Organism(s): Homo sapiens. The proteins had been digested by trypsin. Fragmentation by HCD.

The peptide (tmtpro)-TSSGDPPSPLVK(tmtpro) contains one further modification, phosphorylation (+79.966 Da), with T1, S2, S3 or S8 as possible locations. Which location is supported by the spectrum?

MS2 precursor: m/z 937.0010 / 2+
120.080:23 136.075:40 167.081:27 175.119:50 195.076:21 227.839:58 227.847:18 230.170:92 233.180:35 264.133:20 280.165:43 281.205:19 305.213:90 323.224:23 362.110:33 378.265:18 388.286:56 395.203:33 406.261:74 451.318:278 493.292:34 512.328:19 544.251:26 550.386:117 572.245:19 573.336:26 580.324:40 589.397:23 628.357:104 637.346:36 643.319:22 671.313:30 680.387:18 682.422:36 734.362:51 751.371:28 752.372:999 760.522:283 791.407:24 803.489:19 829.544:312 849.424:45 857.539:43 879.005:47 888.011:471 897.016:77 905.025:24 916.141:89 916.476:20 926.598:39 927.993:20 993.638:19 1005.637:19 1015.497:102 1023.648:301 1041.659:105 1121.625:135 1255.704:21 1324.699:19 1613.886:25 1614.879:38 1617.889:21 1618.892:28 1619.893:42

b5 at 752.372, b6 at 849.424 and y7 at 1121.625 can be matched with the modification on S8, but not with it on S3. b5 at 752.372, b6 at 849.424 and y7 at 1121.625 can be explained by S8 but not by S2. Compatible with b1 at 406.261, b5 at 752.372 and y7 at 1121.625: S8. Not compatible: T1. The modification is assigned to S8: (tmtpro)-TSSGDPPS(ph)PLVK(tmtpro).

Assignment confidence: confident
Ions assigned: 305.213 (cleaved tag); 362.110 (PPS(ph) internal); 378.265 (a1); 406.261 (b1); 451.318 (y1); 493.292 (b2); 512.328 (y7-H3PO4++); 550.386 (y2); 572.245 (PPS(ph)PL internal); 580.324 (b3); 637.346 (b4); 671.313 (PPS(ph)PLV internal); 752.372 (b5); 760.522 (y4); 829.544 (y5-H3PO4); 849.424 (b6); 888.011 (precursor-H3PO4++); 926.598 (y6-H3PO4); 927.993 (precursor-H2O++); 1015.497 (b8-H3PO4); 1023.648 (y7-H3PO4); 1121.625 (y7); 1324.699 (b11-H3PO4)